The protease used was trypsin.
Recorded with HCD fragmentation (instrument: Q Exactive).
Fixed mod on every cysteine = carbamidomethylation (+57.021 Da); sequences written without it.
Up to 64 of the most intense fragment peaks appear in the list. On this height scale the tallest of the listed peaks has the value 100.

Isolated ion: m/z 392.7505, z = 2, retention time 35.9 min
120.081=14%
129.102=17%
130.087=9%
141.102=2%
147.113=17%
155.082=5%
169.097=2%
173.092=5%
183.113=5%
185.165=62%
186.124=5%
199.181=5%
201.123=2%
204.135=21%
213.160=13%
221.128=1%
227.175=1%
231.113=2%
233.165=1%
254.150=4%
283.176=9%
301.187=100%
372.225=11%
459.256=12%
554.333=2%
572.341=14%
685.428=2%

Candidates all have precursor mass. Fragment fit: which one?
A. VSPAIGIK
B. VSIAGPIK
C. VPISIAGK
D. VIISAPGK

Option: D; peptide: VIISAPGK. The b and y ions that match come to 2 for A, 2 for B, 3 for C and 8 for D.

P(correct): 99%
Labelled peaks: 301.19 y3, 185.17 a2, 204.14 y2, 129.10 y1-H2O, 147.11 y1, 572.34 y6, 213.16 b2, 459.26 y5, 372.23 y4, 130.09 y1-NH3, 283.18 y3-H2O, 183.11 int IS-H2O, 199.18 int II-CO, 155.08 int PG, 186.12 y2-H2O, 169.10 int AP, 141.10 int AP-CO, 201.12 int IS, 685.43 y7, 554.33 y6-H2O, 227.18 int II, 221.13 y5-H2O++